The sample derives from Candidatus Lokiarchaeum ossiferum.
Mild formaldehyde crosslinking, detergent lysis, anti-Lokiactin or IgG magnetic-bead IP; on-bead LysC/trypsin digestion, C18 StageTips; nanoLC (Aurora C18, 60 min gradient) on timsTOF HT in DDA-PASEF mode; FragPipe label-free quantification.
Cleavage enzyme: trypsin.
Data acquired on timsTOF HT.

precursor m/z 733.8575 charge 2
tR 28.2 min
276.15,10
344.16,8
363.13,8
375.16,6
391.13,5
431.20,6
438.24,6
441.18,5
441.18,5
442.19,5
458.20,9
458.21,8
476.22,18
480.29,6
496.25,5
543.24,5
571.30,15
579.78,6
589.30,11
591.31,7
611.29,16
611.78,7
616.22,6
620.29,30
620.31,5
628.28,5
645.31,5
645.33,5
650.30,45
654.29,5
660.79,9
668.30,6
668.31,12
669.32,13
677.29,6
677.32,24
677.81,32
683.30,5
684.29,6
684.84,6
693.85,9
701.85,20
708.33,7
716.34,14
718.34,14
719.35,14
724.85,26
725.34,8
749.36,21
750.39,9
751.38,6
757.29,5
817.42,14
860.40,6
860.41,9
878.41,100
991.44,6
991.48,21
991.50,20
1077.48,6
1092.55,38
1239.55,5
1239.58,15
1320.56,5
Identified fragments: y2 = 276.15; y6 = 650.30; y7 = 749.36; y8 = 878.41; y9 = 991.50; y9 2+ = 496.25; y10 = 1092.55; y11 = 1239.58; y11 2+ = 620.29; y12 2+ = 677.32; b3 = 375.16; b4 = 476.22; b5 = 589.30; b6 = 718.34; b7 = 817.42; b9 = 991.48; y8-H2O = 860.40; y8-NH3 2+ = 431.20; y11-H2O 2+ = 611.29; y11-NH3 2+ = 611.78; y12-H2O 2+ = 668.30; b4-H2O = 458.21; b5-H2O = 571.30; precursor-CH4SO 2+ = 701.85; precursor-H2O 2+ = 724.85; precursor-NH3 2+ = 725.34; NM[Oxidation]T internal = 363.13; y12 2+ M+1 = 677.81
Peptide candidates:
* INM[Oxidation]TIEVSSAEEK | 99%
Modifications: oxidation on M3; Calculated monoisotopic mass: 1465.6970 Da; Error: +2.3 ppm; Bond coverage: 9 of 12; Species: Candidatus Lokiarchaeum; Measured neutral mass: 1465.700 Da